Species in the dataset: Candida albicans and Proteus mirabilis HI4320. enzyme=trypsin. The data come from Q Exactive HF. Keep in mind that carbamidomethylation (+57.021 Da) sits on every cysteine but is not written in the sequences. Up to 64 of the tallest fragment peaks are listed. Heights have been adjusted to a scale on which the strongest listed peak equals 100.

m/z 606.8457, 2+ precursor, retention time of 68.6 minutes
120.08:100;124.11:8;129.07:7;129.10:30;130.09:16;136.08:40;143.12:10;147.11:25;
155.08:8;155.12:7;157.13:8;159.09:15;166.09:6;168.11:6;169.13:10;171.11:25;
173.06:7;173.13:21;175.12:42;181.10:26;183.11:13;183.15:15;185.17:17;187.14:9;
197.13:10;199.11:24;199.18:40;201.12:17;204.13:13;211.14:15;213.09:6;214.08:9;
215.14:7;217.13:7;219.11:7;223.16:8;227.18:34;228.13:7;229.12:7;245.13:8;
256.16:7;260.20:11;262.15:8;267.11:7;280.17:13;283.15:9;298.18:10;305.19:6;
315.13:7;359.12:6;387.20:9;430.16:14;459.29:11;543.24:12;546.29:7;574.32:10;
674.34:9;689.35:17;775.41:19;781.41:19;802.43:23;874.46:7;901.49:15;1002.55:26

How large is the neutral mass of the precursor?
Taking the proton mass 1.00728 off the m/z and then multiplying by 2 gives 1211.677 Da.

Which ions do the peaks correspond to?
129.10 y1-H2O
130.09 y1-NH3
147.11 y1
183.15 a2
211.14 b2
260.20 y2
459.29 y4
574.32 y5
689.35 y6
802.43 y7
901.49 y8
1002.55 y9

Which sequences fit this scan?
LPTVIDDQALK [high, 99%]